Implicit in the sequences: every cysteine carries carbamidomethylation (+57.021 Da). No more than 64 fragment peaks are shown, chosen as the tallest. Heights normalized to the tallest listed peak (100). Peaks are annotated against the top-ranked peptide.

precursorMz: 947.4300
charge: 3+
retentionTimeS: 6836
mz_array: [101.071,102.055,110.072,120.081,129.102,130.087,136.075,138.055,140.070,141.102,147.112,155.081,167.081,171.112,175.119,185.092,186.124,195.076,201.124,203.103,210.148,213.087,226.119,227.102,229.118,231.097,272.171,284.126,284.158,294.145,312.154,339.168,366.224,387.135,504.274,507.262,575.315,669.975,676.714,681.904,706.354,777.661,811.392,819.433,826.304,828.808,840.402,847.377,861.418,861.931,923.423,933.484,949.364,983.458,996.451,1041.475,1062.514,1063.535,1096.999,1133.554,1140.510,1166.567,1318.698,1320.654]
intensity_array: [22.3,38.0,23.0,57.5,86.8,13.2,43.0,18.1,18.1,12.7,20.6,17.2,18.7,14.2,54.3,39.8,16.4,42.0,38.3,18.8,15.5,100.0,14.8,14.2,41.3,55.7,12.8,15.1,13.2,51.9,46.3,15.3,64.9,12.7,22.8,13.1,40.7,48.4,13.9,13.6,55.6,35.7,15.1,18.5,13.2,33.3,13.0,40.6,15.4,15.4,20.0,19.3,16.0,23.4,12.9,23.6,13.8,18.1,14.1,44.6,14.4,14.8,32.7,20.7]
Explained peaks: 175.119 is y1 +R, 504.274 is y4 +SLE, 575.315 is y5 +A, 706.354 is y6 +M, 819.433 is y7 +I, 933.484 is y8 +N, 1062.514 is y9 +E, 1133.554 is y10 +A, 1318.698 is y12 +GK, 811.392 is y15^2 +SSQ[Deamidated], 861.931 is y16^2 +T, 1041.475 is y19^2 +DDE, 231.097 is b2 +ET, 1096.999 is y20-NH3^2, 213.087 is b2-H2O, 312.154 is b3-H2O, 102.055 is a1, 203.103 is a2, 101.071 is Imm-Q
Likeliest peptide: ETVETAQDDETSSQ[Deamidated]GKAENIMASLER
Match confidence: uncertain, 60%
Lower-ranked matches: ETVETAQ[Deamidated]DDETSSQGKAENIMASLER (outside chance, 20%); ETVETAQDDETSSQGKAENIMASLER via the M+1 peak (outside chance, 15%)
Species: Homo sapiens; Observed mass: 2839.268 Da

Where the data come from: This sample is of Homo sapiens origin. Recorded for this sample: material: peripheral blood mononuclear cells; treatment: inflammatory stimulation plus dexamethasone; extract: nuclear proteins; method: Q Exactive LC-MS/MS. Peptides were generated by digestion with trypsin. Dissociation method: HCD.